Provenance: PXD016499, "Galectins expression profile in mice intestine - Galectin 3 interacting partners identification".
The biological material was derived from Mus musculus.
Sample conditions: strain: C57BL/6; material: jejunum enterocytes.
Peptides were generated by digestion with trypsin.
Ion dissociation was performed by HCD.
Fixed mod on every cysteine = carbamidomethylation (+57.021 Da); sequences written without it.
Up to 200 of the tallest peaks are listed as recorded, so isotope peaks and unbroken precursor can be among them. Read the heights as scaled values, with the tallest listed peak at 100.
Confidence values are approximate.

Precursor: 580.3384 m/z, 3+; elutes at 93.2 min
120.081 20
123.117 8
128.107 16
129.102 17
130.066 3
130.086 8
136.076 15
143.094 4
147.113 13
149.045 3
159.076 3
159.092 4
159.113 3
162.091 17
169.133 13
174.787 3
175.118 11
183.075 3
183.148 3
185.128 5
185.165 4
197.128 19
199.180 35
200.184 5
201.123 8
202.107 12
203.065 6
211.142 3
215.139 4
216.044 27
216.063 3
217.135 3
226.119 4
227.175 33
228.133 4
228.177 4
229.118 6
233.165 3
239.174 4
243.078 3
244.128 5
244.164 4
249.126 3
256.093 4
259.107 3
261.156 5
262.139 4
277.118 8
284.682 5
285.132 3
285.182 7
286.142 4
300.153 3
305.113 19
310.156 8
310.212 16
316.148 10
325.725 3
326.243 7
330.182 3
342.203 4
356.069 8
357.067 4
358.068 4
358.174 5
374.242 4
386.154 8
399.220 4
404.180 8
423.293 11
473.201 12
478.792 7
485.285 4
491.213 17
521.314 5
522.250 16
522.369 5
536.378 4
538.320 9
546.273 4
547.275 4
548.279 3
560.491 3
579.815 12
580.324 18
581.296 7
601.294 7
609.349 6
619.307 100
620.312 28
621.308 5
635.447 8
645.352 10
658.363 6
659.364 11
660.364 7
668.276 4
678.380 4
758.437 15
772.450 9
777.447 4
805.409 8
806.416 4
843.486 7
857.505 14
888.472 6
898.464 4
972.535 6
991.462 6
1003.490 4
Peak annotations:
147.113,y1 +K
262.139,y2 +D
522.250,y4 +PY
619.307,y5 +P
310.156,y5^2
805.409,y7 +SV
991.462,y9 +DA
227.175,b2 +LI
326.243,b3 +V
423.293,b4 +P
522.369,b5 +V
635.447,b6 +L
129.102,y1-H2O
130.086,y1-NH3
244.128,y2-H2O
601.294,y5-H2O
199.180,a2
300.153,internal LDA
310.212,internal IVP
342.203,internal LLD
358.174,internal PPY
473.201,internal PPYD
538.320,internal PVLLD
136.076,Imm-Y
200.184,a2 M+1
228.177,b2 M+1
620.312,y5 M+1
806.416,y7 M+1
Proposed peptides:
1. LIVPVLLDASVPPYDK	secure, 99%
PTMs: none | Formula: C83H135N17O23 | Theoretical neutral mass: 1737.9917 Da | Share of listed intensity explained: 42% | Cleavages seen: 11 of 15 | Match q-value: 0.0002 | From protein: Syntaxin-binding protein 2 (Stxbp2, Q64324) | Measured neutral mass: 1737.993 Da | Residues the ladder does not order: D8-A9, S10-V11, P13-Y14